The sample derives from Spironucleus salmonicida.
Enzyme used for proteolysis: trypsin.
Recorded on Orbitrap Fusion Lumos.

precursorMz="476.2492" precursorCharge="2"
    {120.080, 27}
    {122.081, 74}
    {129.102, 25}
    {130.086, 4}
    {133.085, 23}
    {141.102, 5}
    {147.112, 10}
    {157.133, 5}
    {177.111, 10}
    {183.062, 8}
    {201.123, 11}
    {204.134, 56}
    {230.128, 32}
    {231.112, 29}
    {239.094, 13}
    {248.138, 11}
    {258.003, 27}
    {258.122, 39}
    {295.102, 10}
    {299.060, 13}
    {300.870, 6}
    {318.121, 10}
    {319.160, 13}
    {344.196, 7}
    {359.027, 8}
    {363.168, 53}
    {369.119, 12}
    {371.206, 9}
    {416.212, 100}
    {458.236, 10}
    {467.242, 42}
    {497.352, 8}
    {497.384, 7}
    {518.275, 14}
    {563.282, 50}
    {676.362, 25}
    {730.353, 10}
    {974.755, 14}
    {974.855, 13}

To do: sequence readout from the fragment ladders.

The precursor ion (m/z 476.2492, charge 2+) has a neutral mass of 950.484 Da.

Start at 19.018 (water plus a proton) and follow the y series from the C-terminus:
y1 147.112: +128.094 = K
y2 204.134: +57.022 = G
y3 319.160: +115.026 = D
y4 416.212: +97.052 = P
y5 563.282: +147.070 = F
y6 676.362: +113.080 = L/I
MH+ exceeds the last y ion by 275.13, corresponding to tentatively F + Q, or K + M(+15.99), order unknown

From these steps alone: <gap 275.13>LFPDGK. Any L could be I.

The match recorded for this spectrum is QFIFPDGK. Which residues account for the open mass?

QF accounts for the 275.13 gap (calc. 275.127).
Calculated mass 950.486 Da; observed 950.484 Da.

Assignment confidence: confident, 99%
Identified fragments:
y(1)+ 147.11
y(2)+ 204.13
y(3)+ 319.16
y(4)+ 416.21
y(5)+ 563.28
y(6)+ 676.36
y(1)-H2O+ 129.10
y(1)-NH3+ 130.09
b(2)-H2O+ 258.12
b(3)-H2O+ 371.21
b(4)-H2O+ 518.28
b(6)-H2O+ 730.35
a(2)+ 248.14
parent-H2O++ 467.24
immonium F 120.08